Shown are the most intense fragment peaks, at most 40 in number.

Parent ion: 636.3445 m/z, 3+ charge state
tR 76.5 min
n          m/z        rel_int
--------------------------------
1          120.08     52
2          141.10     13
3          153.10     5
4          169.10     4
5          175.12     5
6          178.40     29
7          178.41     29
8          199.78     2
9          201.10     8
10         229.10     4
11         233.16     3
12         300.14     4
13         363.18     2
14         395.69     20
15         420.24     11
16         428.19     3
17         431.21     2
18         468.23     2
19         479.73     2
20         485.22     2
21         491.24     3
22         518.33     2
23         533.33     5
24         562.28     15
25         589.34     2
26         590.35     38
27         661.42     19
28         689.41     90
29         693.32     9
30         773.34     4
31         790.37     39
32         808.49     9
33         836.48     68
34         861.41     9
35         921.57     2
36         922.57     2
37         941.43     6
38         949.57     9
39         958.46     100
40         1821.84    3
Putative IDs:
#1 [TMTpro]-DLGVFIPAPMAQGMR - 0.99
Formula: C79[13C]7H140N20[15N]2O22S2 | Monoisotopic mass: 1906.0130 Da | Intensity explained: 88% | Backbone bonds with an ion: 13 of 14 | Protein match: Eukaryotic translation initiation factor 4 gamma 2 (EIF4G2, P78344) | Protein positions: 333-347 | Protein's organism: Homo sapiens | Observed mass: 1906.012 Da | Stretches of unproven order: G13-M14
Ions assigned: 120.08 imm. F | 141.10 int. PA-CO | 169.10 int. PA | 175.12 y1 | 201.10 int. PM-CO | 229.10 int. PM | 300.14 int. APM | 363.18 y3 | 395.69 y7++ | 420.24 b1 | 428.19 int. PMAQ | 431.21 y8++ | 468.23 int. PAPMA | 479.73 y9++ | 485.22 int. PMAQG | 491.24 y4 | 533.33 b2 | 562.28 y5 | 590.35 b3 | 661.42 a4 | 689.41 b4 | 693.32 y6 | 773.34 y7-NH3 | 790.37 y7 | 808.49 a5 | 836.48 b5 | 861.41 y8 | 921.57 a6 | 922.57 a6 M+1 | 941.43 y9-NH3 | 949.57 b6 | 958.46 y9

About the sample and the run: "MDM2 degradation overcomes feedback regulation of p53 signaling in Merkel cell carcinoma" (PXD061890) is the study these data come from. Material from Homo sapiens was analysed. The study tests whether degrading MDM2 (KTX-049, KT-253) activates p53 more potently than inhibiting it (DS-3032) in Merkel cell carcinoma. In this dataset, virus-positive MCC cell lines MKL-1 and WaGa were treated in triplicate with DMSO, KTX-049 or DS-3032 for 1 or 24 h. Their proteomes were profiled by TMT multiplexing, with each run being one fraction of a cell-line plex. The proteins underwent trypsin digestion. Spectra were recorded on Orbitrap Fusion Lumos using HCD fragmentation.